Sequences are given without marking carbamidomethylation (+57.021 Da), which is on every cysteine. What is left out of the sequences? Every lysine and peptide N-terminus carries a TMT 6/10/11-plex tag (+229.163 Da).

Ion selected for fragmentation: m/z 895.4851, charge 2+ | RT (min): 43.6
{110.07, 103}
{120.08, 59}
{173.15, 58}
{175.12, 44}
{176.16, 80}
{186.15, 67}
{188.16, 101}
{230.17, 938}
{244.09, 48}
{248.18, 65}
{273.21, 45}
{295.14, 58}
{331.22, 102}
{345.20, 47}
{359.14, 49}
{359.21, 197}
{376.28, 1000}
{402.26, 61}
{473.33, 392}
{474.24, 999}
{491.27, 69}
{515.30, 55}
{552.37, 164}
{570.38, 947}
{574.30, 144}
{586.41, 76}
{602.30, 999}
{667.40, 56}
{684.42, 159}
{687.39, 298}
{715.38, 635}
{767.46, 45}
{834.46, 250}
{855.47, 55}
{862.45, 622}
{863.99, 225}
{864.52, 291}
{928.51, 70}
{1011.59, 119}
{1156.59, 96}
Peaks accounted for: y1 376.28, y2 473.33, y3 570.38, y4 684.42, y6 928.51, b1 359.21, b2 474.24, b3 602.30, b4 715.38, b5 862.45, y3-H2O 552.37, y4-NH3 667.40, y5-CH4SO 767.46, y7-CH4SO 1011.59, b8-CH4SO 1156.59, a1 331.22, a3 574.30, a4 687.39, a5 834.46, DQ internal 244.09, PM(+15.99)N internal 359.14, imm. F 120.08, cleaved tag 230.17
ID: EDQIFPM(+15.99)NPPK - 99%
Mods: oxidation on M7 | Elemental formula: C75[13C]8H130N16[15N]2O23S | Theoretical neutral mass: 1788.9486 Da | Precursor error: +3.9 ppm | Bonds covered: 9 of 10 | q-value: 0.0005 | Source protein: Myosin-2 (Myh2, G3UW82) | Protein positions: 74-84 | Precursor neutral mass: 1788.956 Da | Stretches of unproven order: P6-M7

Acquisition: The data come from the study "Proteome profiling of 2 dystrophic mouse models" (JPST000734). Sample from Mus musculus. Conditions of this sample: strain: C57BL/6 background; material: tibialis anterior muscle; health: mixed: healthy and Duchenne muscular dystrophy models; time: 16 weeks of age; multiplexed genotypes: wild type, mdx, mdx52 (3 mice each); fraction: IEF fraction 34. The peptides come from proteins digested with trypsin. Spectra were recorded on Q Exactive using HCD fragmentation.